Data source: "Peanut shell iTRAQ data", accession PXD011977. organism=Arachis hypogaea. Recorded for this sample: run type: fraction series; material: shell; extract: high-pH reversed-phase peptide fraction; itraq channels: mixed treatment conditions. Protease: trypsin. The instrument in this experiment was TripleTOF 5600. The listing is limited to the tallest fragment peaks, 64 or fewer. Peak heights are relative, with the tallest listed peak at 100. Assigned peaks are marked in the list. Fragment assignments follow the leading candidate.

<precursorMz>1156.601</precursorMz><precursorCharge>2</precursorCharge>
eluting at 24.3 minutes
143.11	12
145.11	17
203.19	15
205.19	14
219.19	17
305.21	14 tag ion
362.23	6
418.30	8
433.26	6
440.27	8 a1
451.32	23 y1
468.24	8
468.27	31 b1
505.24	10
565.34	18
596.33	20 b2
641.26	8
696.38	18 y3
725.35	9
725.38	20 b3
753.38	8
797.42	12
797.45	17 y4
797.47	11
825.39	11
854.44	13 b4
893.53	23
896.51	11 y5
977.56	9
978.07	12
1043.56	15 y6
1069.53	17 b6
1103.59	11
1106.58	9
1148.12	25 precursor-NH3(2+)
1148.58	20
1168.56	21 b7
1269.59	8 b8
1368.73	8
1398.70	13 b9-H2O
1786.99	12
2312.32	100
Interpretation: [+304.2054]-YQEENTVTFVTMNK[+304.2054] (prob. 0.99)
From protein: Elongation factor 1-gamma (Ahy_A08g040962, A0A445C169)
Taxon: Arachis hypogaea
Precursor neutral mass: 2311.187 Da